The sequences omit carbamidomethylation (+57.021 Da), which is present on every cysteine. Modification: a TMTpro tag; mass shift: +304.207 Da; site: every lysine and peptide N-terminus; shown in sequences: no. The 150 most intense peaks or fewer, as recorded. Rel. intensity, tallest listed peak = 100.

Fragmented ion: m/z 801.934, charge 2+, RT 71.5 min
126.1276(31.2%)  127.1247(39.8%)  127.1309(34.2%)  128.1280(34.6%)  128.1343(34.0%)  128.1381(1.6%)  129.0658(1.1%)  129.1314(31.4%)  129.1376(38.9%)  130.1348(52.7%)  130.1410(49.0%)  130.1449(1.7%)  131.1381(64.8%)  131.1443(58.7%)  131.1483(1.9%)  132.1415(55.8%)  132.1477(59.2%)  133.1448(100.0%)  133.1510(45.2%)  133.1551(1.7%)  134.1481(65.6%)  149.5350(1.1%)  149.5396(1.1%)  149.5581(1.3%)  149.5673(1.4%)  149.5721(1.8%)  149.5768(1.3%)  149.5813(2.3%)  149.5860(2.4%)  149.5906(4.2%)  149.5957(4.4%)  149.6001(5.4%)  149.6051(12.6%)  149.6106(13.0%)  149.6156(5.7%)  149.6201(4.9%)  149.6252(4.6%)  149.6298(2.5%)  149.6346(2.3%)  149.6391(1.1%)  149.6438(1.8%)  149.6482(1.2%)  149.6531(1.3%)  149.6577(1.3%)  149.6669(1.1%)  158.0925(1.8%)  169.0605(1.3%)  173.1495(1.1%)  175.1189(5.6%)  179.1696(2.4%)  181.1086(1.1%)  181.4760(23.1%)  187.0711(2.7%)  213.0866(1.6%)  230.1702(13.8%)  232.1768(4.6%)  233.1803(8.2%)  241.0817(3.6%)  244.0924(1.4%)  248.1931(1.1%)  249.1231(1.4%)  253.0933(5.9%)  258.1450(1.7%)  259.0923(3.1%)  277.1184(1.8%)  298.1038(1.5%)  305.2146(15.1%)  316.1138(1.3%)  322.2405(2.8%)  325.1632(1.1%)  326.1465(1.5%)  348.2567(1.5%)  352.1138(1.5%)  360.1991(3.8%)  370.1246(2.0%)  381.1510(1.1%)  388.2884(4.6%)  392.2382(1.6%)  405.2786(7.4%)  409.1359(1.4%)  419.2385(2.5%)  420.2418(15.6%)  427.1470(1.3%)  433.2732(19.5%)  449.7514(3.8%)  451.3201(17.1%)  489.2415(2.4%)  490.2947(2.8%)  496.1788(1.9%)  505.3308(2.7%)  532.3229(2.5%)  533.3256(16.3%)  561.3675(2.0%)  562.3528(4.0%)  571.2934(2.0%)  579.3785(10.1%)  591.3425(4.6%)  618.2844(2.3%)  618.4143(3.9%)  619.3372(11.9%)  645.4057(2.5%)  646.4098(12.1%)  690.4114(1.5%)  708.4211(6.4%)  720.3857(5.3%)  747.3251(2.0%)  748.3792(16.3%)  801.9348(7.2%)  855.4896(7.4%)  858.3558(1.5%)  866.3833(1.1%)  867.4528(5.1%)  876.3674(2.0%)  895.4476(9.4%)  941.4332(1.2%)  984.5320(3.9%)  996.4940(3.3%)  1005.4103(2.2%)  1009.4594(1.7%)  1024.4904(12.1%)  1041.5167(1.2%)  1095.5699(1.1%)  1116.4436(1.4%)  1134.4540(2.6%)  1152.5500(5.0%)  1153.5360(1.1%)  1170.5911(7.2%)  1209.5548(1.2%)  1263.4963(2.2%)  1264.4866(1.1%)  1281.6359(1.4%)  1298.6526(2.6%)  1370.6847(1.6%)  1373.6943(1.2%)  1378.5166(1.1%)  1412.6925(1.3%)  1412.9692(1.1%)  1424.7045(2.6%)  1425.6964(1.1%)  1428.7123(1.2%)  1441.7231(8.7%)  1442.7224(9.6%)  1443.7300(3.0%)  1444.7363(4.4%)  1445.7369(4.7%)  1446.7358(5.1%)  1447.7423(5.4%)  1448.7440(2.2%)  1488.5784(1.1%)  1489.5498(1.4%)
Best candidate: QGEEFEQK
Reliability: confident
Modified residues: only the fixed ones
Elemental formula: C58[13C]14H113N13[15N]4O23
Theoretical neutral mass: 1601.8546 Da
Matched intensity: 74%
Cleavages seen: 7 of 7
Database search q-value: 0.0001
Source protein: Adenylate kinase isoenzyme 1 (Ak1, Q9R0Y5)
Position in protein: 101-108
Organism: Mus musculus
Precursor neutral mass: 1601.853 Da
Residues whose order the peaks leave open: none
Interpreted peaks:
* 133.1448 = reporter ion
* 134.1481 = reporter ion
* 131.1381 = reporter ion
* 132.1477 = reporter ion
* 131.1443 = reporter ion
* 132.1415 = reporter ion
* 130.1348 = reporter ion
* 130.1410 = reporter ion
* 133.1510 = reporter ion
* 127.1247 = reporter ion
* 129.1376 = reporter ion
* 128.1280 = reporter ion
* 127.1309 = reporter ion
* 128.1343 = reporter ion
* 129.1314 = reporter ion
* 126.1276 = reporter ion
* 433.2732 = b1
* 451.3201 = y1
* 748.3792 = b4
* 305.2146 = whole tag
* 1024.4904 = b6
* 619.3372 = b3
* 579.3785 = y2
* 895.4476 = b5
* 405.2786 = a1
* 855.4896 = y4
* 1170.5911 = y7
* 801.9348 = prec++
* 708.4211 = y3
* 720.3857 = a4
* 867.4528 = a5
* 1152.5500 = b7
* 591.3425 = a3
* 562.3528 = y2-NH3
* 984.5320 = y5
* 996.4940 = a6
* 490.2947 = b2
* 419.2385 = y4-H2O++
* 561.3675 = y2-H2O
* 131.1483 = reporter ion
* 130.1449 = reporter ion
* 133.1551 = reporter ion
* 128.1381 = reporter ion
* 298.1038 = internal GEE-H2O
* 690.4114 = y3-H2O
* 316.1138 = internal GEE
* 1095.5699 = y6-H2O

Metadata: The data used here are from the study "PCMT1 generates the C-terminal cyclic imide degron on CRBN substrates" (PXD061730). Species in the dataset: Homo sapiens and Mus musculus. The digestion used trypsin. Mass spectrometer Orbitrap Eclipse, fragmentation HCD.